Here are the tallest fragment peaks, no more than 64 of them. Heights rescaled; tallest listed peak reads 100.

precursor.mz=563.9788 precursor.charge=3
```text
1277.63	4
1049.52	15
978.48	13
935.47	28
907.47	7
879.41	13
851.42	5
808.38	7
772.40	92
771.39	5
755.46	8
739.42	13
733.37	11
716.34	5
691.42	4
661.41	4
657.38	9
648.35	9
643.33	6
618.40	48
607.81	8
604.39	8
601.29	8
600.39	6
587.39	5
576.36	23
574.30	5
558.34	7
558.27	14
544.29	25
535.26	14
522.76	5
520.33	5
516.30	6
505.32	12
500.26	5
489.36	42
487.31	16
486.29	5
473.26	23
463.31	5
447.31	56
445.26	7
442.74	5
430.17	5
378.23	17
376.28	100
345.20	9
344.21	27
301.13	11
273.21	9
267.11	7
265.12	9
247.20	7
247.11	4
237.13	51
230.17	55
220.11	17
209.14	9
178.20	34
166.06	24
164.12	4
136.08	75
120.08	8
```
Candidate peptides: {"[TMT6plex]-DQAIDYHELK[TMT6plex]": 0.99}
Modified residues: a TMT 6/10/11-plex tag on the N-terminus and a TMT 6/10/11-plex tag on K10 | Formula: C70[13C]8H122N16[15N]2O23 | Error: +0.4 ppm | Explained intensity: 53% | Backbone bonds with an ion: 9 of 9 | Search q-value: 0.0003 | Taxon: Mus musculus
Annotated peaks: [(376.28, "y1"), (489.36, "y2"), (618.40, "y3"), (755.46, "y4"), (378.23, "y4^2"), (345.20, "b1"), (473.26, "b2"), (544.29, "b3"), (657.38, "b4"), (772.40, "b5"), (935.47, "b6"), (601.29, "b8^2"), (600.39, "y3-18"), (445.26, "a2"), (516.30, "a3"), (907.47, "a6"), (267.11, "int(HE)"), (301.13, "int(YH)"), (430.17, "int(YHE)"), (136.08, "imm(Y)"), (230.17, "cleaved tag")]

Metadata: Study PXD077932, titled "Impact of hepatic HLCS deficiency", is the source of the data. The material is from Mus musculus. Sample conditions: run type: fraction series; material: liver; genotype: Hlcs floxed; time: 24 h fasted; tmt mix: eGFP-injected control and iCre-injected Hlcs liver knockout; fraction: 17. The sample was digested using trypsin. The peptide ions were fragmented by HCD; the mass spectrometer was Orbitrap Fusion Lumos.